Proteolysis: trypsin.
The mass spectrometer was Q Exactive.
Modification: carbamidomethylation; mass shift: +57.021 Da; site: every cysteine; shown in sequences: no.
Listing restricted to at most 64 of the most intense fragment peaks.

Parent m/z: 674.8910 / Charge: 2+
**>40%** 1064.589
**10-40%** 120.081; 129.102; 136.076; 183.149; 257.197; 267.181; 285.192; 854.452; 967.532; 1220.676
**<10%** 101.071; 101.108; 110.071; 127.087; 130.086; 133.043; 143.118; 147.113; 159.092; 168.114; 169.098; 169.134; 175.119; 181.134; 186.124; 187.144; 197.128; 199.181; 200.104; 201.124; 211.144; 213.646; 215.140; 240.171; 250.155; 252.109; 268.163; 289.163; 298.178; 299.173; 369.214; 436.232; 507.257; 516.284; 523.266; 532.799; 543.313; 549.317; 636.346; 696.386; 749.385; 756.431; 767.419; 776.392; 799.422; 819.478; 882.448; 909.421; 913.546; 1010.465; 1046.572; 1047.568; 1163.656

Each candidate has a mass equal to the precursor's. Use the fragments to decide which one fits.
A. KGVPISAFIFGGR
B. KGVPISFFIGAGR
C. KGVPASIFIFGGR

A.

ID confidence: 0.99
Assignments:
101.11 → a1
120.08 → immonium F
168.11 → b2-H2O
169.10 → b2-NH3
169.13 → VP-CO internal
175.12 → y1
183.15 → PI-CO internal
186.12 → b2
197.13 → VP internal
201.12 → IS internal
211.14 → PI internal
257.20 → a3
267.18 → b3-H2O
268.16 → b3-NH3
285.19 → b3
289.16 → y3
298.18 → PIS internal
369.21 → PISA internal
436.23 → y4
516.28 → PISAF internal
532.80 → y10++
549.32 → y5
696.39 → y6
767.42 → y7
854.45 → y8
913.55 → b9
967.53 → y9
1046.57 → y10-H2O
1047.57 → y10-NH3
1064.59 → y10
1163.66 → y11
1220.68 → y12